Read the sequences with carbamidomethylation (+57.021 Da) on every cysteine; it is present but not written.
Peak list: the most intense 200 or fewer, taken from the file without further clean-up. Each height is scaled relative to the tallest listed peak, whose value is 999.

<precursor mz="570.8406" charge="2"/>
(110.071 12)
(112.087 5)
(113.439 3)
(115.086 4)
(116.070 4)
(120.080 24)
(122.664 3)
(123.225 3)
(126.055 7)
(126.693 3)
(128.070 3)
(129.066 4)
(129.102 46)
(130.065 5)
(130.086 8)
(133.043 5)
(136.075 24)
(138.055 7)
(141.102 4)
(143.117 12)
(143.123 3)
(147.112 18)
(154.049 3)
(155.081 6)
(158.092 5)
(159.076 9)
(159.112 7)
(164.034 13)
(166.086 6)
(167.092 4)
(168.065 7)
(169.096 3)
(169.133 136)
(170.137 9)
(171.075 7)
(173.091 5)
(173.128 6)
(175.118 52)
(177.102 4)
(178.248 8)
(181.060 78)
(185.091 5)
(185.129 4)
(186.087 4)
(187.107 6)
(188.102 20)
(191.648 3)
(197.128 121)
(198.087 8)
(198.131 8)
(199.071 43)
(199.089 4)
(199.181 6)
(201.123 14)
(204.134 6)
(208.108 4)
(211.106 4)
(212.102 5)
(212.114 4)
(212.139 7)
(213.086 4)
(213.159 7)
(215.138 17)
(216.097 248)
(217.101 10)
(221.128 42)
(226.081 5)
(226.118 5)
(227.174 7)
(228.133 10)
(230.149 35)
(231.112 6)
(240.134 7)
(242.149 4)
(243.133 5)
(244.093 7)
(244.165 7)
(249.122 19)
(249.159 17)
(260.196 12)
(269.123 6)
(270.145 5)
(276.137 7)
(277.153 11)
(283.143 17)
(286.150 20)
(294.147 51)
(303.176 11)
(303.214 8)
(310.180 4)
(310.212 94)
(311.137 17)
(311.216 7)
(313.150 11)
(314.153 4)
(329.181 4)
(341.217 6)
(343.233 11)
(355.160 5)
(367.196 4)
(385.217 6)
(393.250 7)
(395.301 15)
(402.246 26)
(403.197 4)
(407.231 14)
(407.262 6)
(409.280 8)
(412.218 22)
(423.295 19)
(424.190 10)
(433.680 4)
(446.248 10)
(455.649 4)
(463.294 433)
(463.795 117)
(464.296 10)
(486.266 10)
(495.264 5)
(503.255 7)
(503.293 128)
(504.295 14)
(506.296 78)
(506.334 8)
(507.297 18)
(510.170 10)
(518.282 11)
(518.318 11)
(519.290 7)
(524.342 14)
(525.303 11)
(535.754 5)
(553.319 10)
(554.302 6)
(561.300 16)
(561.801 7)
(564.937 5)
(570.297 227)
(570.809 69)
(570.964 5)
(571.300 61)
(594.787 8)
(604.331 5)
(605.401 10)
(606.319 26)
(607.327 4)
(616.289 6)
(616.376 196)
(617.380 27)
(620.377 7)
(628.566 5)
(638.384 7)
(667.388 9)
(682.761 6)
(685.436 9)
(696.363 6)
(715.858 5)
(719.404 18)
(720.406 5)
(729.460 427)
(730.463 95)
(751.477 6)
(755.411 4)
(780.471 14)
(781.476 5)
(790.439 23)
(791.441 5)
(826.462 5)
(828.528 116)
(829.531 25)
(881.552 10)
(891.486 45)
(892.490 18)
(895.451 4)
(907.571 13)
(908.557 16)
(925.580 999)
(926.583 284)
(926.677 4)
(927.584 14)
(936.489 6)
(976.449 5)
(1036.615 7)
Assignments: y1 (175.118), y2 (303.176), y3 (402.246), y4 (503.293), y5 (616.376), y6 (729.460), y7 (828.528), y8 (925.580), y8++ (463.294), b2 (216.097), b3 (313.150), b4 (412.218), b5 (525.303), b6 (638.384), y1-NH3 (158.092), y2-NH3 (286.150), y3-NH3 (385.217), y4-NH3 (486.266), y8-H2O (907.571), y8-NH3 (908.557), y9-NH3 (1036.615), y9-H2O++ (518.318), b2-H2O (198.087), b2-NH3 (199.071), b6-H2O (620.377), a2 (188.102), PV-CO internal (169.133), TV-CO internal (173.128), PV internal (197.128), LI-CO internal (199.181), TV internal (201.123), VL internal (213.159), IT internal (215.138), QP internal (226.118), LI internal (227.174), VQ internal (228.133), PVL internal (310.212), TVQ internal (329.181), PVLI internal (423.295), PVLIT internal (524.342), immonium R-NH3 (112.087), PV-CO internal 13C (170.137), PV internal 13C (198.131), b2 13C (217.101), PVL internal 13C (311.216), b3 13C (314.153), y8++ 13C (463.795), y8++ 13C2 (464.296), y4 13C (504.295), y5 13C (617.380), y6 13C (730.463), y7 13C (829.531), y8 13C (926.583), y8 13C2 (927.584)
Leading candidate: SQPVLITVQR
Conf.: confident, 99%
Monoisotopic mass: 1139.6663 Da; Error: +0.3 ppm; Share of listed intensity explained: 70%; Bond coverage: 8 of 9; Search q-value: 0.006; Taxon: Homo sapiens; Order taken from the database: S1-Q2

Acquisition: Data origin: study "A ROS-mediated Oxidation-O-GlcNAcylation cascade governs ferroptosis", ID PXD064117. Sample species: Homo sapiens. Digest: trypsin. Spectra from Orbitrap Fusion Lumos, fragmentation method HCD.